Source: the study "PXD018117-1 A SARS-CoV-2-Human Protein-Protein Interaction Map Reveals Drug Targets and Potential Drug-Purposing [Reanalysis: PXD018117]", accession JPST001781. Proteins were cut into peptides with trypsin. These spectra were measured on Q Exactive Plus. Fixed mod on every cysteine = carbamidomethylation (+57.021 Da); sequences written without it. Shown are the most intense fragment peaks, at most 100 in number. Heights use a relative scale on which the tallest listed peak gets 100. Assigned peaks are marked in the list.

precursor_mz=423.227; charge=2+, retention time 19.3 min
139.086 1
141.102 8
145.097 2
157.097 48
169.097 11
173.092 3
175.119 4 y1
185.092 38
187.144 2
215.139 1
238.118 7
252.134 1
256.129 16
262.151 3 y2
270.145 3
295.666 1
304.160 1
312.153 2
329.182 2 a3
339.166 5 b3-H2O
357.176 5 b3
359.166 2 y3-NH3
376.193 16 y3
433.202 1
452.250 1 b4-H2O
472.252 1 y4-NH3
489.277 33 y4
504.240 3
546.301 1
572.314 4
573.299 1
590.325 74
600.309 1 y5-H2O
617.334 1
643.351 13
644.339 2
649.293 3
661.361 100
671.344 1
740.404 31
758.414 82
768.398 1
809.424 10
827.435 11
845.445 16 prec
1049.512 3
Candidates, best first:
1) LNELNSR (highly likely, 90%)
Calculated mass: 844.4403 Da | Backbone bonds with an ion: 4 of 6 | Order taken from the database: L1-E3